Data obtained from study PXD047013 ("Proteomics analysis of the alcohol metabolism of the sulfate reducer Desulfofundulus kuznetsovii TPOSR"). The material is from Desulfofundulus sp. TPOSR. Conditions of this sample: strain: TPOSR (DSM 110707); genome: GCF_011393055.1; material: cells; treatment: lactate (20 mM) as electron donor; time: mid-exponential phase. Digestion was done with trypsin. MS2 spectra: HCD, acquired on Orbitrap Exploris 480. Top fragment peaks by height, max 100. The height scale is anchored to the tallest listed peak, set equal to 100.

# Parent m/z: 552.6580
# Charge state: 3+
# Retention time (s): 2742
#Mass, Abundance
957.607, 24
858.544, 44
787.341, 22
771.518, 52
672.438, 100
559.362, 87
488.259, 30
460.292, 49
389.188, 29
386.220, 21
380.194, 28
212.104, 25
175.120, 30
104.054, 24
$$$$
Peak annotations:
175.120,y1
460.292,y4
559.362,y5
672.438,y6
771.518,y7
858.544,y8
957.607,y9
389.188,b4
488.259,b5
212.104,PN internal
104.054,imm M
Likeliest peptide: MSGLVPNVSVIVATIR
Estimated confidence: confident
Modifications: none
Molecular formula: C73H130N20O21S
Theoretical neutral mass: 1654.9440 Da
Matched intensity: 87%
Backbone bonds with an ion: 9 of 15
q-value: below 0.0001
Protein match: Formate--tetrahydrofolate ligase (fhs, A0A1M6DXT7)
Precursor neutral mass: 1654.952 Da